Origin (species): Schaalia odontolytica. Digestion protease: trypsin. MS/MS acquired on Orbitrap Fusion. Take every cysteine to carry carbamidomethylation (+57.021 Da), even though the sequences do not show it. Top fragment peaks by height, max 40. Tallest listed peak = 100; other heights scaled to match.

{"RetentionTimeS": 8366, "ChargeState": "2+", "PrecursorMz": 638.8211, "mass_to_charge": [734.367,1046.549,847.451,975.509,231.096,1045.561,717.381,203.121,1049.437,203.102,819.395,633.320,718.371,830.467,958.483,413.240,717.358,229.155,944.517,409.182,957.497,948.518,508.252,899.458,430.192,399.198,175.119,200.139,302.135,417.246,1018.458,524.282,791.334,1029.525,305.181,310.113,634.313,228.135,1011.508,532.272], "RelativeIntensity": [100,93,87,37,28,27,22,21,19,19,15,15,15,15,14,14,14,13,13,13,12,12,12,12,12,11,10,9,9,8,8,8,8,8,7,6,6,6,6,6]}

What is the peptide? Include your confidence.
1) TEAQITTDLER | 0.99

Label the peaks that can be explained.
175.119 [y1], 417.246 [y3], 532.272 [y4], 633.320 [y5], 734.367 [y6], 847.451 [y7], 975.509 [y8], 1046.549 [y9], 231.096 [b2], 302.135 [b3], 430.192 [b4], 957.497 [y8-H2O], 958.483 [y8-NH3], 1029.525 [y9-NH3], 203.102 [a2]

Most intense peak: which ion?
What appears at m/z 734.367 is y6, namely the last 6 residues (TTDLER), charge 1+.

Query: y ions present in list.
y1, y3, y4, y5, y6, y7, y8 and y9.

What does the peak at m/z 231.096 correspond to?
The peak at m/z 231.096 is the ion b2, which here means the first 2 residues (TE), charge 1+.